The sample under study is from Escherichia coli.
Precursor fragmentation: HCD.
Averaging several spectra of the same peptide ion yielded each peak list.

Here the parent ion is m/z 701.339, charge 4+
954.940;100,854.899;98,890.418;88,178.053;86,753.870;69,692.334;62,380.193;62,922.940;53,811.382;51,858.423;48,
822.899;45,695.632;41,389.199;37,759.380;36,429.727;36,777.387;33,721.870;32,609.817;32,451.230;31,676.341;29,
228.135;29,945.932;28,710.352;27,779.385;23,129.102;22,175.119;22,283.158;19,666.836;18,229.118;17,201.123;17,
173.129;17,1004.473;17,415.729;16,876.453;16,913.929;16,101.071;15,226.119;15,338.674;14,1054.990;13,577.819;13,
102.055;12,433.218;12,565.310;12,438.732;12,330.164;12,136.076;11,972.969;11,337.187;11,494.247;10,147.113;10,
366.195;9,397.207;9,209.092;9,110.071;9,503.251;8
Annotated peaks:
* 101.071 = imm(Q)
* 102.055 = a1
* 173.129 = internal TV-CO
* 175.119 = y1
* 201.123 = internal TV
* 209.092 = b2-H2O
* 226.119 = b4-H2O++
* 229.118 = internal VE
* 330.164 = internal TVE
* 337.187 = b3-H2O
* 338.674 = b6-H2O++
* 389.199 = b7-H2O++
* 429.727 = y7-NH3++
* 438.732 = b8-H2O++
* 451.230 = b4-H2O
* 503.251 = b9-H2O++
* 565.310 = internal PKNPQ
* 577.819 = y10-CH4SO++
* 609.817 = y10++
* 666.836 = y11++
* 676.341 = b6-H2O
* 710.352 = y12++
* 721.870 = y13-CH4SO++
* 753.870 = y13++
* 777.387 = b7-H2O
* 779.385 = y14-CH4SO++
* 811.382 = y14++
* 822.899 = y15-CH4SO++
* 854.899 = y15++
* 858.423 = y16-CH4SO++
* 876.453 = b8-H2O
* 890.418 = y16++
* 922.940 = y17-CH4SO++
* 945.932 = y17-H2O++
* 954.940 = y17++
* 1004.473 = y18++
* 1054.990 = y19++
Sequence: EPKNPQTVEASDSSNPM(+15.99)VDRSTIQR (very likely)
Modified residues: oxidation on M17
Formula: C113H188N36O45S
Calculated monoisotopic mass: 2801.3250 Da
Backbone bonds with an ion: 11 of 24